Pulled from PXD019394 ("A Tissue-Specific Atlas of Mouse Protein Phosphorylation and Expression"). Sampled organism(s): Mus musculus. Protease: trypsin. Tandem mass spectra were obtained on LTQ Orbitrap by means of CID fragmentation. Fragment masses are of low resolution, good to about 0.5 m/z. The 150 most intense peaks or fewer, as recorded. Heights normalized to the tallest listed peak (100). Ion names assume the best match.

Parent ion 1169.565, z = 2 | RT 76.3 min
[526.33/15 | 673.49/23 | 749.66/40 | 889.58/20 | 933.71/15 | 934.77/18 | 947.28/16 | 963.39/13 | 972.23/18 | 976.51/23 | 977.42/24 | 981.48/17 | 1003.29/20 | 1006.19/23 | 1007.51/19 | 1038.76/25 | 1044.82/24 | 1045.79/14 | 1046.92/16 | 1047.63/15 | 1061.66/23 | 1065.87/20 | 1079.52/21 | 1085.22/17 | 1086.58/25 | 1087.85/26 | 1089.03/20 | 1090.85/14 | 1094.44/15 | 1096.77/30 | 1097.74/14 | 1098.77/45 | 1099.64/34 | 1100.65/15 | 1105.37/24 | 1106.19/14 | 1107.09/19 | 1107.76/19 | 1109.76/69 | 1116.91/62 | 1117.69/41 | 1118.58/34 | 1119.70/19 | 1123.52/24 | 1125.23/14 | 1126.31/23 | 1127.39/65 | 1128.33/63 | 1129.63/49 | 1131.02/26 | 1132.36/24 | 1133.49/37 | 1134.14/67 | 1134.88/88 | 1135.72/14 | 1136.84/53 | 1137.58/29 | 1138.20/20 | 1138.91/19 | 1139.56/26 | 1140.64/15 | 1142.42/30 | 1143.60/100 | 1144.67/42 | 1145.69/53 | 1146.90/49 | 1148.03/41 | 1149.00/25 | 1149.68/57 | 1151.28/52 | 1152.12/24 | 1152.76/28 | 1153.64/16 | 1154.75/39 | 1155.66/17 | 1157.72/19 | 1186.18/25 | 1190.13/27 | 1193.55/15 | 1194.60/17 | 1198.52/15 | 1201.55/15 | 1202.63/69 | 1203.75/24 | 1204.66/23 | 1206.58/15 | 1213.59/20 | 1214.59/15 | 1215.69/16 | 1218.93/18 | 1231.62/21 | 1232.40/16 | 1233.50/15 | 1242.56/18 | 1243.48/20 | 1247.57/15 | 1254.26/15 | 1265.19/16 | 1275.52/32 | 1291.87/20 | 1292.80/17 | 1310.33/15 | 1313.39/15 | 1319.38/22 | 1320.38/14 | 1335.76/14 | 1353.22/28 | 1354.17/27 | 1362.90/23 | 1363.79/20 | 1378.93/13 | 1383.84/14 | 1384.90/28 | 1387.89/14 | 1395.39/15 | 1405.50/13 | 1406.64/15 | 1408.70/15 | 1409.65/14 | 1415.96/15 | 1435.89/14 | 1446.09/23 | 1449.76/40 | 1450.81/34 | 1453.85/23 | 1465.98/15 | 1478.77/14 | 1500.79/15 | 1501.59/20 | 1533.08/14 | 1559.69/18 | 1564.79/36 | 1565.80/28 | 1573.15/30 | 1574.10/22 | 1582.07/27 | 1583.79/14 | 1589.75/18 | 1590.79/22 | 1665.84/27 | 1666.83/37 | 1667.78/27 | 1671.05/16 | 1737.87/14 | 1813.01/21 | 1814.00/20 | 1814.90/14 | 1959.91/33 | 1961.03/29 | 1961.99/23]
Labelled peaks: y6 = 749.66, y8 = 933.71, y10 = 1202.63, y11 = 1362.90, y12 = 1449.76, y13 = 1564.79, y14 = 1665.84, y15 = 1813.01, y16 = 1959.91, y18++ = 1098.77, y19++ = 1134.14, b5 = 526.33, b6 = 673.49, b8 = 889.58, b9 = 976.51, b12 = 1405.50, b14 = 1589.75, y10 M+1 = 1203.75, y11 M+1 = 1363.79, y12 M+1 = 1450.81, y13 M+1 = 1565.80, b14 M+1 = 1590.79, y15 M+1 = 1814.00, y16 M+1 = 1961.03
What it could be:
- AAHVFFTDSC[+57.0215]PD[+57.0215]ALFNELVK, 70%